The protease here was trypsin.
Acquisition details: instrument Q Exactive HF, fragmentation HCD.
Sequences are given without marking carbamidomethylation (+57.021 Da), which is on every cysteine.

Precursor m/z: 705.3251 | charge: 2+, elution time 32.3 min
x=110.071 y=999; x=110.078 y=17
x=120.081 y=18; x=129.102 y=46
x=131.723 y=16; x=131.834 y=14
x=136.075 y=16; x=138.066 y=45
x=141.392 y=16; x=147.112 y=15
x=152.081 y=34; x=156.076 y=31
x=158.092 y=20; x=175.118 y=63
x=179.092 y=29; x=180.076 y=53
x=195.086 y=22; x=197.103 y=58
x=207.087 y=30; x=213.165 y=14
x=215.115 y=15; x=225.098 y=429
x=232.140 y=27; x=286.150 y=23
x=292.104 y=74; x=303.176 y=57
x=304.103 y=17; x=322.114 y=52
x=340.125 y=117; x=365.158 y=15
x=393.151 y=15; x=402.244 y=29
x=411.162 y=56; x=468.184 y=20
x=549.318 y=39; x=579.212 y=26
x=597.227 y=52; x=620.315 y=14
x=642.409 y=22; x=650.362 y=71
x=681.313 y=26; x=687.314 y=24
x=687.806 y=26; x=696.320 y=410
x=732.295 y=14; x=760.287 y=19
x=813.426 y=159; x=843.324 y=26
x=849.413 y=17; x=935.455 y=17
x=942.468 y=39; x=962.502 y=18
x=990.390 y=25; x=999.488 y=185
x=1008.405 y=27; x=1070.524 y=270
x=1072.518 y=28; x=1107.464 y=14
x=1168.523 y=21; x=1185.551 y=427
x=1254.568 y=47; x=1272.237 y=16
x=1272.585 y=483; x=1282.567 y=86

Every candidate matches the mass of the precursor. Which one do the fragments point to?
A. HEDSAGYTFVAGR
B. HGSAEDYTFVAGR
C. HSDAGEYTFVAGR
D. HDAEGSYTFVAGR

C, HSDAGEYTFVAGR. b and y ions that find a matching peak: 12 for A, 13 for B, 20 for C and 12 for D.

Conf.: 99%
Assigned peaks: y1 at 175.118; y2 at 232.140; y3 at 303.176; y4 at 402.244; y5 at 549.318; y6 at 650.362; y7 at 813.426; y8 at 942.468; y9 at 999.488; y10 at 1070.524; y11 at 1185.551; y12 at 1272.585; b2 at 225.098; b3 at 340.125; b4 at 411.162; b5 at 468.184; b6 at 597.227; b7 at 760.287; b9 at 1008.405; b10 at 1107.464; y1-NH3 at 158.092; y2-NH3 at 215.115; y3-NH3 at 286.150; y11-NH3 at 1168.523; y12-H2O at 1254.568; b2-H2O at 207.087; b3-H2O at 322.114; b4-H2O at 393.151; b6-H2O at 579.212; b8-H2O at 843.324; b9-H2O at 990.390; a2 at 197.103; a7 at 732.295; precursor-H2O 2+ at 696.320; immonium H at 110.071; immonium F at 120.081; immonium Y at 136.075